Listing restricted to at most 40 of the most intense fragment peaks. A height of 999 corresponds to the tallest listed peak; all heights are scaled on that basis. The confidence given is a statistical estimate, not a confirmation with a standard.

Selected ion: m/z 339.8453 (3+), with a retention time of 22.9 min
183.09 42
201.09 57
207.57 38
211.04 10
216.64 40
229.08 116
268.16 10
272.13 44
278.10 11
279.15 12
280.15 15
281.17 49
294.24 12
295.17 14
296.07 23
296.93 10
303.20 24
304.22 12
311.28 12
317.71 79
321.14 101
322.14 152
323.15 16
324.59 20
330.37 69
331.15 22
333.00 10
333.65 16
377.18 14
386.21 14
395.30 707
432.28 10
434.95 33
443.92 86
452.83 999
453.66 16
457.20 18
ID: LDLDEEKR, 0.99
Modified residues: none
Chemical formula: C42H72N12O17
Calculated mass: 1016.5138 Da
Matched intensity: 71%
Backbone bonds with an ion: 5 of 7
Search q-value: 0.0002
Protein match: YidE/YbjL duplication domain-containing protein (FQA18_16880, A0A558G4W7)
Protein positions: 177-184
Taxon: Haloferax volcanii
Peak labels:
* 303.20 = y2
* 216.64 = y3(2+)
* 281.17 = y4(2+)
* 395.30 = y6(2+)
* 452.83 = y7(2+)
* 443.92 = y7-H2O(2+)
* 201.09 = a2
* 229.08 = b2 or b4(2+)

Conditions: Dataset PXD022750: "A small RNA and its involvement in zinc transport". The specimen is from Haloferax volcanii. The study characterises the small RNA s479 of the halophilic archaeon Haloferax volcanii by comparing a s479 deletion strain with the wild type. Triplicate cultures of each strain were split into cytosolic and membrane fractions, and each fraction was analysed by label-free GeLC-MS/MS to find proteins under s479 control. The sample: strain: H66; genotype: wild type; material: cells; extract: cytosolic fraction; medium: Hv-Ca medium with uracil; time: exponential phase (OD650 0.6-0.74). Proteins were cut into peptides with trypsin. The mass spectrometer used was LTQ Orbitrap Velos, with CID as the fragmentation method. Fragments were measured at unit resolution, so match them within 0.5 m/z.